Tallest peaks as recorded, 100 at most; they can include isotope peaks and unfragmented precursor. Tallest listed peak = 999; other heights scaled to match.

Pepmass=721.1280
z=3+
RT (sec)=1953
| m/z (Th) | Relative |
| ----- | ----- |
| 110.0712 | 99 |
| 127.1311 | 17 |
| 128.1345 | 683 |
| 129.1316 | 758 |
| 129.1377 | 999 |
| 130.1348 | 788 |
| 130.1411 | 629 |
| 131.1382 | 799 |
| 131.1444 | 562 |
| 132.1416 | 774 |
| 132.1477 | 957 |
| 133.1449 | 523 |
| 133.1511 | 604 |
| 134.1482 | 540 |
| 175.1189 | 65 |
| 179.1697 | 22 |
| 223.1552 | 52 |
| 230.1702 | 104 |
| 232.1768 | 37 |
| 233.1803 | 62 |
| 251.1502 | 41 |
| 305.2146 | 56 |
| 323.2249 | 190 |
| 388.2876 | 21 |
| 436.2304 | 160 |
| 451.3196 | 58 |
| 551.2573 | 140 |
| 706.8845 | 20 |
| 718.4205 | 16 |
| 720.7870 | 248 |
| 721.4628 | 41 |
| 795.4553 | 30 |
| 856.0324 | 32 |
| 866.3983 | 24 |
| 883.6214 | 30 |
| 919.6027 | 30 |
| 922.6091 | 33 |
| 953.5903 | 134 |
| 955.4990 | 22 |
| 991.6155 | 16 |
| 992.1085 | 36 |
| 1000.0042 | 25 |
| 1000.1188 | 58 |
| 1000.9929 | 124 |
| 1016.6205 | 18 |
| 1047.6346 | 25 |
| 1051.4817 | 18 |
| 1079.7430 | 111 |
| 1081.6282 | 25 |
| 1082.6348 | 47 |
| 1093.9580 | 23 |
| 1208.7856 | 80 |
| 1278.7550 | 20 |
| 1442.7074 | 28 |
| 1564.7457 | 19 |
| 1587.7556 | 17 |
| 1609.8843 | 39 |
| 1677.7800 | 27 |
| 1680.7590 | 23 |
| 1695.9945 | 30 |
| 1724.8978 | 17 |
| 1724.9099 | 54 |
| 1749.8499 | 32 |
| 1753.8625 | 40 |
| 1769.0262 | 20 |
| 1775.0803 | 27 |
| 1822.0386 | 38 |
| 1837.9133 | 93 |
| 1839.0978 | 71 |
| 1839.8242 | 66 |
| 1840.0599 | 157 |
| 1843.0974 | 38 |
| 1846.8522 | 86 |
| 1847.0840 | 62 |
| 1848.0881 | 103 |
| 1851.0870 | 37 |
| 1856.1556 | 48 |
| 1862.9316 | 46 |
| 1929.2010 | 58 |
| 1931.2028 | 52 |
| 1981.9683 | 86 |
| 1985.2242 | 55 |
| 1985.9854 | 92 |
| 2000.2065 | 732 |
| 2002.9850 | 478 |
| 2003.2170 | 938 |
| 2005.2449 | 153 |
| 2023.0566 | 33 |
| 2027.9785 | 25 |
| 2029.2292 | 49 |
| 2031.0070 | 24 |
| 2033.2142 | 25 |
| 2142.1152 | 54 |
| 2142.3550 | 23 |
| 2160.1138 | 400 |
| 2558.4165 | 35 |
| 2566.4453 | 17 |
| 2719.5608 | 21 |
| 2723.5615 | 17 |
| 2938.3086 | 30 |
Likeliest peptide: [TMTpro]-TK[TMTpro]DEPVK[TMTpro]K[TMTpro] (probable, 90%)
Calculated monoisotopic mass: 2160.3624 Da | Intensity explained: 59% | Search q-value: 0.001 | Measured neutral mass: 2160.362 Da | Residues whose order the peaks leave open: T1-D3, P5-V6
Fragment matches:
* 129.1377 = reporter
* 132.1477 = reporter
* 131.1382 = reporter
* 130.1348 = reporter
* 132.1416 = reporter
* 129.1316 = reporter
* 128.1345 = reporter
* 130.1411 = reporter
* 133.1511 = reporter
* 131.1444 = reporter
* 134.1482 = reporter
* 133.1449 = reporter
* 953.5903 = b3
* 1079.7430 = y4
* 1208.7856 = y5
* 451.3196 = y1
* 305.2146 = whole tag
* 1082.6348 = b4
* 856.0324 = b7(2+)
* 883.6214 = y2
* 1278.7550 = b6
* 127.1311 = reporter

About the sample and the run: In terms of species, the sample is from Rattus norvegicus. Conditions of this sample: material: hippocampus; time: aged (70 weeks old at start); tmt mix: ethanol gavage and water gavage rats; fraction: 11. The peptides result from digestion with trypsin. Spectra were acquired on Q Exactive HF.